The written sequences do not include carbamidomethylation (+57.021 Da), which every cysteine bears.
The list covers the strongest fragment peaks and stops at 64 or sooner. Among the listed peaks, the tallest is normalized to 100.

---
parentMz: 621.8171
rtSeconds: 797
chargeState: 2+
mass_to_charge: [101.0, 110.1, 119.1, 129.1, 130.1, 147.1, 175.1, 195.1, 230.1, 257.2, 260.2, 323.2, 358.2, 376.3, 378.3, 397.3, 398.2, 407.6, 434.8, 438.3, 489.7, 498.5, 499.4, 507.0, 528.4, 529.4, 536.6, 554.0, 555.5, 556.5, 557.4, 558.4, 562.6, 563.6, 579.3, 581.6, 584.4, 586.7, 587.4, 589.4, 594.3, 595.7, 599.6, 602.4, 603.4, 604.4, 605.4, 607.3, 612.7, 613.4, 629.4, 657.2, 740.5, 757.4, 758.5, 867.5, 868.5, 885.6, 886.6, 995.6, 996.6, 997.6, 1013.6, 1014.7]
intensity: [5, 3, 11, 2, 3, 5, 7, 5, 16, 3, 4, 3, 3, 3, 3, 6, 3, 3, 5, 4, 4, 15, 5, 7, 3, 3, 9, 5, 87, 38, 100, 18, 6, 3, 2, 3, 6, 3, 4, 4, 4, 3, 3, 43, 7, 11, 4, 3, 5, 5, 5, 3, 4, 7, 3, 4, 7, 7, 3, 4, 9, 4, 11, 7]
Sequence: TQQQQMTHLK, probability 99%
Mods: none | Formula: C51H87N17O17S | Calculated monoisotopic mass: 1241.6187 Da | Precursor mass error: +0.8 ppm | Share of listed intensity explained: 22% | Bonds covered: 7 of 9 | Protein: DnaJ domain-containing protein (TGME49_267430, S8EVU5) | Protein positions: 296-305 | Protein's organism: Toxoplasma gondii | Neutral mass: 1241.620 Da | Residues the ladder does not order: T1-Q2, M6-T7
Ion assignments: {"y1+": 147.1, "y2+": 260.2, "y3+": 397.3, "y5+": 629.4, "y6+": 757.4, "y7+": 885.6, "y8+": 1013.6, "b2+": 230.1, "b3+": 358.2, "y1-NH3+": 130.1, "y6-NH3+": 740.5, "y7-H2O+": 867.5, "y7-NH3+": 868.5, "y8-H2O+": 995.6, "y8-NH3+": 996.6, "y8-H2O++ or y4+": 498.5, "Imm-H": 110.1, "y6+ isotope": 758.5, "y7+ isotope": 886.6, "y8-NH3+ isotope": 997.6, "y8+ isotope": 1014.7}

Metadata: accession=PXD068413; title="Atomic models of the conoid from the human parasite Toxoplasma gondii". The sample derives from Toxoplasma gondii. The digestion used trypsin. Instrument: Orbitrap Eclipse. Fragment masses are of low resolution, good to about 0.5 m/z.